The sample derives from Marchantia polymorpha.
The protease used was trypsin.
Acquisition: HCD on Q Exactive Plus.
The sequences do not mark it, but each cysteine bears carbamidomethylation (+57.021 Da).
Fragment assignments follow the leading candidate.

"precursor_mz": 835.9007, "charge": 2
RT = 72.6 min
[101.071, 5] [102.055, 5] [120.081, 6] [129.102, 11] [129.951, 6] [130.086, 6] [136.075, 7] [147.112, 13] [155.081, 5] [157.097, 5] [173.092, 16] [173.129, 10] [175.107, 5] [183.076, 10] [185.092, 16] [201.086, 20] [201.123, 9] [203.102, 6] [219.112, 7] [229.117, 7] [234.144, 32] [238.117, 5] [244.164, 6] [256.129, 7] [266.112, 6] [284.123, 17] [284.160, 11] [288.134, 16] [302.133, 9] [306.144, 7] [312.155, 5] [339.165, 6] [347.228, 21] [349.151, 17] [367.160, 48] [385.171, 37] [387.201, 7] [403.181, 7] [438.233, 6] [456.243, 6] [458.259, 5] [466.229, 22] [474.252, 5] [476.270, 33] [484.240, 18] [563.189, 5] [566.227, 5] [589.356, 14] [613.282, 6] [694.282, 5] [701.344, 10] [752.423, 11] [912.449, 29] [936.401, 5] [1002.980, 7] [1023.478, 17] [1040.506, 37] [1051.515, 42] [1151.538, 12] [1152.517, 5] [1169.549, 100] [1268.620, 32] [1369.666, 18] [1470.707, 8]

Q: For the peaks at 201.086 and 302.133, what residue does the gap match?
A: A gap of 101.047 fits threonine (T), residue mass 101.048.

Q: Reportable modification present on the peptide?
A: No.

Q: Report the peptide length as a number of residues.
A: Residues: 14.

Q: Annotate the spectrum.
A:
147.112  y1 +K
234.144  y2 +S
347.228  y3 +L
476.270  y4 +E
589.356  y5 +I
752.423  y6 +Y
912.449  y7 +C
1040.506  y8 +Q
1169.549  y9 +E
1268.620  y10 +V
1369.666  y11 +T
1470.707  y12 +T
201.086  b2 +EA
302.133  b3 +T
403.181  b4 +T
129.102  y1-H2O
130.086  y1-NH3
458.259  y4-H2O
1023.478  y8-NH3
1151.538  y9-H2O
1152.517  y9-NH3
183.076  b2-H2O
284.123  b3-H2O
385.171  b4-H2O
484.240  b5-H2O
613.282  b6-H2O
102.055  a1
173.092  a2
173.129  int TV-CO
175.107  int TT-CO
185.092  int TT-H2O
201.123  int TV
203.102  int TT
229.117  int VE
566.227  int CYIE
101.071  imm Q
136.075  imm Y

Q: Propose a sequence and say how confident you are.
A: EATTVEQCYIELSK
Confidence: 99%
Lower-ranked matches: none in contention

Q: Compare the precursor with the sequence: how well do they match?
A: By calculation the m/z is 835.9007, which means an error of 0.0 ppm.